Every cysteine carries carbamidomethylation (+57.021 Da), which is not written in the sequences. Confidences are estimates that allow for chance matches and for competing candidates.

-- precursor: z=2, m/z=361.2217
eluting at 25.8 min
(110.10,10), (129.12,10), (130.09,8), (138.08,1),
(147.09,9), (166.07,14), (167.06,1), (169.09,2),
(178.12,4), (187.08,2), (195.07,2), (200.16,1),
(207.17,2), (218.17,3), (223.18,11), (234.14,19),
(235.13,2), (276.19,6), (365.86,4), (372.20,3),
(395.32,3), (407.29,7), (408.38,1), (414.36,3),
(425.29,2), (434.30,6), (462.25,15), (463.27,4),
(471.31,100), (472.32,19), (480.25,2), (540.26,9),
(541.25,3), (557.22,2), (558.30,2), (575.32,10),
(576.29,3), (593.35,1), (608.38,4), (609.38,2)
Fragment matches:
| m/z | ion |
|---|---|
| 110.10 | imm(H) |
| 129.12 | y1-H2O |
| 147.09 | y1 |
| 218.17 | y2 |
| 223.18 | a2 |
| 234.14 | b2-NH3 |
| 407.29 | b4 |
| 408.38 | b4 M+1 |
| 414.36 | y4 |
| 471.31 | y5 |
| 472.32 | y5 M+1 |
| 575.32 | b6 |
| 576.29 | b6 M+1 |
| 608.38 | y6 |
| 609.38 | y6 M+1 |
Ranking: {"IHGVPAK": "confident"}
Modifications: none
Molecular formula: C33H56N10O8
Theoretical neutral mass: 720.4283 Da
Error: +0.8 ppm
Bond coverage: 6 of 6
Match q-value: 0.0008
Protein's organism: Bdellovibrio bacteriovorus
Order taken from the database: none

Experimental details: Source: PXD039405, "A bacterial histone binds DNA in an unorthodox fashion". Sample details: organism: Bdellovibrio bacteriovorus; material: cells; extract: sucrose gradient top fraction (soluble cytosolic proteins); method: LTQ Orbitrap Velos, CID, 120 min stepped gradient. The proteins underwent trypsin digestion. Ions fragmented via CID. Fragment m/z values are accurate only to about 0.5.